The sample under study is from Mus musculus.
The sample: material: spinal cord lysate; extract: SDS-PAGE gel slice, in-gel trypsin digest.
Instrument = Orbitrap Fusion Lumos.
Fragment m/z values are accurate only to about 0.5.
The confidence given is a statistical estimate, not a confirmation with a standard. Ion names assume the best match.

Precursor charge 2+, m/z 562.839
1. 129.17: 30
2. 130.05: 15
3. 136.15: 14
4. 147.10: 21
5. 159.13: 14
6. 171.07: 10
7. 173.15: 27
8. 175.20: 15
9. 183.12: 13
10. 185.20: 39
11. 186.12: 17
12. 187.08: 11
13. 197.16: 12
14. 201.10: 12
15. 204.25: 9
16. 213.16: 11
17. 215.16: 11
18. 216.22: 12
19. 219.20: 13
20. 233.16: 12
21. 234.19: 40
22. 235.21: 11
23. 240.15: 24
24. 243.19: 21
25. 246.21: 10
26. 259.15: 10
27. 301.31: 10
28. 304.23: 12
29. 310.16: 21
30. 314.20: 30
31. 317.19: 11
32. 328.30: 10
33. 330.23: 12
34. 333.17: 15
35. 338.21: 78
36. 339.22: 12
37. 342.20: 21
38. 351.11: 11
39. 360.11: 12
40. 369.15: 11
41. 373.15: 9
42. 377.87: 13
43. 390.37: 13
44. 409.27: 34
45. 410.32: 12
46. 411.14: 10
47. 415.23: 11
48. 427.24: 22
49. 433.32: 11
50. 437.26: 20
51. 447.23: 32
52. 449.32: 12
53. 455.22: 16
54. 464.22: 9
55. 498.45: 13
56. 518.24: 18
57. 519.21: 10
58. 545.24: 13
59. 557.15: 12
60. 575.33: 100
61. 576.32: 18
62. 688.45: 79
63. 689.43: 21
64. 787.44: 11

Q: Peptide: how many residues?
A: Peptide length = 12 residues.

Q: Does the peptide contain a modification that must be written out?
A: Yes. What should be reported: ammonia loss on the N-terminus.

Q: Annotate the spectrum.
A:
129.17 → y1-H2O
147.10 → y1
197.16 → a2
234.19 → y2
310.16 → a3
333.17 → y3
338.21 → b3
373.15 → y4-NH3
390.37 → y4
409.27 → a4
437.26 → b4
447.23 → y5
518.24 → y6
575.33 → y7
576.32 → y7 M+1
688.45 → y8
689.43 → y8 M+1
787.44 → y9

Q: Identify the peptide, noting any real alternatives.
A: [Ammonia-loss]-QLLVIGAGGVSK
P(correct): 0.99
Alternatives: nothing close

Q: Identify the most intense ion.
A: The peak at m/z 575.33 comes from y7, that is, the last 7 residues (GAGGVSK), charge 1+.